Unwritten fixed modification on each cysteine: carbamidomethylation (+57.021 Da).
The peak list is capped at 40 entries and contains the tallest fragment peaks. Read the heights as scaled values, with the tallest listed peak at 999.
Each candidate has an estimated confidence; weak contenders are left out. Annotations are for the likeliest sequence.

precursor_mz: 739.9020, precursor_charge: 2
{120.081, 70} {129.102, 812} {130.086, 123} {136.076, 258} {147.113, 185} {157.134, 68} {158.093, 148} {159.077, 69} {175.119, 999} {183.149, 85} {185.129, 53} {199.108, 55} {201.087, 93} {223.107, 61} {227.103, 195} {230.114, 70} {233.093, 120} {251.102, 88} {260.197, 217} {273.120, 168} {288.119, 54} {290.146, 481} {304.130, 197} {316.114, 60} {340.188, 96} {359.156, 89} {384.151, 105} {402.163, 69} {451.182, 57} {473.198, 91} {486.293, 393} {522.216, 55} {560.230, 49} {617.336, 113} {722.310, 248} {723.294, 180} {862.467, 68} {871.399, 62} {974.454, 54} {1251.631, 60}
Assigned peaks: y1-H2O (129.102), y1-NH3 (130.086), immonium Y (136.076), y1 (147.113), y2 (260.197), internal PEL (340.188), internal TEQ (359.156), y4 (486.293), y5 (617.336), b7 (862.467), y10 (1251.631)
Rank 1: KVYTEQIMPELK (90%)
Modifications: none | Mass error: +3.0 ppm | Cleavages seen: 5 of 11 | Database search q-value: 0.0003 | Source protein: Large ribosomal subunit protein uL5 (rplE, Q73PM0) | Protein positions: 10-21 | Protein's organism: Treponema denticola | Order not shown by the fragments: K1-V2, Y3-I7, P9-E10

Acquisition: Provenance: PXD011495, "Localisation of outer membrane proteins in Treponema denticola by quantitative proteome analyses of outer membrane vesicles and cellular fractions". The sample derives from Treponema denticola ATCC 35405. Sample conditions: strain: ATCC 35405. Enzymatic digestion was performed using trypsin. Acquisition: HCD on Q Exactive.